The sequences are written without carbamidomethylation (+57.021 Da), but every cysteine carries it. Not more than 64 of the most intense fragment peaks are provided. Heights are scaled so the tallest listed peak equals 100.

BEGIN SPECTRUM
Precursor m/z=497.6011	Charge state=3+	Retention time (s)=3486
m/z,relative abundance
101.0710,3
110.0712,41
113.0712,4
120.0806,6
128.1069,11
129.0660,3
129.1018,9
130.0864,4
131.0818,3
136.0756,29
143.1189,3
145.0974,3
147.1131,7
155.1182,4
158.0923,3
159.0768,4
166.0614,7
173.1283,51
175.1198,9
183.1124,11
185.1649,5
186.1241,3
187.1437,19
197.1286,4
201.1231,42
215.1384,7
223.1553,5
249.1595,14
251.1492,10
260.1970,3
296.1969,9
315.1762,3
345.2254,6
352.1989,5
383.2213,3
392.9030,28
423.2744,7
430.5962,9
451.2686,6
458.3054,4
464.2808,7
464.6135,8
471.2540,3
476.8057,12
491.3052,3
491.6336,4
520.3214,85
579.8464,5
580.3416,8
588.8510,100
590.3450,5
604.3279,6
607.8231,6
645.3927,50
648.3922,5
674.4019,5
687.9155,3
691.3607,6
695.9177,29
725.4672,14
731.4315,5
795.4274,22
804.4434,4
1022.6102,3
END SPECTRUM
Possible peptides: {"YLTATHLSAGESLK": 0.50, "YITATHLSAGESLK": 0.50}
Fragment assignments (first sequence):
- 147.1131: y1
- 260.1970: y2
- 604.3279: y6
- 691.3607: y7
- 804.4434: y8
- 471.2540: y9^2
- 607.8231: y12^2
- 129.1018: y1-H2O
- 130.0864: y1-NH3
- 249.1595: a2
- 110.0712: Imm-H
- 136.0756: Imm-Y
Probably mixed in: VTIHSARPGLIIGR/3 at m/z 497.30, with y1 175.1198, b2 201.1231, y3 345.2254, b4 451.2686, y4 458.3054, y7 725.4672

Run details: Enzyme: trypsin. Instrument used: Orbitrap Exploris 480. Fragmentation used: HCD.